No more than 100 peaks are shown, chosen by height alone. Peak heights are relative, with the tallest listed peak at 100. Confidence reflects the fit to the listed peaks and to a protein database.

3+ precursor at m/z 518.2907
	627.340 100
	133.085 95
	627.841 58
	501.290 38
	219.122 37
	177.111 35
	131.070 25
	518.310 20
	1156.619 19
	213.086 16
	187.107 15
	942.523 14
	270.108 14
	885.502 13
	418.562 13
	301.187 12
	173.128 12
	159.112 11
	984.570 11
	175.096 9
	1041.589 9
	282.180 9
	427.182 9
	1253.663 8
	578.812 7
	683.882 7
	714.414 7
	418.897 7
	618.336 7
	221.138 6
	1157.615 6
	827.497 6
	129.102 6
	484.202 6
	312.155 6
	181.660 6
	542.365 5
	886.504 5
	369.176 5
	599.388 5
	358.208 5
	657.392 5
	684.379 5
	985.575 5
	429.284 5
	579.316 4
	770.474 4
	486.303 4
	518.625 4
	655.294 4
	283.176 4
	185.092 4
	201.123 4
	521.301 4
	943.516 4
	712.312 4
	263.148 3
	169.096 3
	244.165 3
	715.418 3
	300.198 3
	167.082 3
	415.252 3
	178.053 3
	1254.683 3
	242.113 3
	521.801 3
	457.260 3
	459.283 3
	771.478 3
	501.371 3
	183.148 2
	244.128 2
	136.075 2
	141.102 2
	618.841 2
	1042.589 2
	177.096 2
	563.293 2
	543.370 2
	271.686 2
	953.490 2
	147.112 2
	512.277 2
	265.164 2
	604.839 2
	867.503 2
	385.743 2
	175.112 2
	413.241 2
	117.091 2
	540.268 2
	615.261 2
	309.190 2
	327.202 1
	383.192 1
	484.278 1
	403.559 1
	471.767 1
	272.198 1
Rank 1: VSLPDVD[Carbamidomethyl]LDLKGPK, 70% / VSLPDVDLD[Carbamidomethyl]LKGPK, 10%
These differ only in where the modification sits.
Protein: AHNAK nucleoprotein (Ahnak, E9Q616) | Location: 1066-1079
Ions assigned for the leading candidate: 147.112 (y1); 244.165 (y2); 301.187 (y3); 429.284 (y4); 542.365 (y5); 271.686 (y5 2+); 657.392 (y6); 770.474 (y7); 385.743 (y7 2+); 942.523 (y8); 471.767 (y8 2+); 1041.589 (y9); 521.301 (y9 2+); 1156.619 (y10); 578.812 (y10 2+); 1253.663 (y11); 627.340 (y11 2+); 418.562 (y11 3+); 683.882 (y12 2+); 187.107 (b2); 512.277 (b5); 129.102 (y1-H2O); 283.176 (y3-H2O); 169.096 (b2-H2O); 282.180 (b3-H2O); 618.336 (b11-NH3 2+); 159.112 (a2); 272.198 (a3); 484.278 (a5); 312.155 (internal PDV); 484.202 (internal PDVD[Carbamidomethyl]); 712.312 (internal PDVD[Carbamidomethyl]LD); 418.897 (y11 3+ M+1); 521.801 (y9 2+ M+1); 543.370 (y5 M+1); 579.316 (y10 2+ M+1); 618.841 (b11-NH3 2+ M+1); 627.841 (y11 2+ M+1); 684.379 (y12 2+ M+1); 771.478 (y7 M+1); 1042.589 (y9 M+1); 1157.615 (y10 M+1)

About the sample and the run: Organism: Mus musculus. The sample: material: keratinocytes; genotype: Cre-inducible TurboID-MAP3K1 transgenic. Digestion: trypsin. MS2 spectra: HCD, acquired on Orbitrap Eclipse.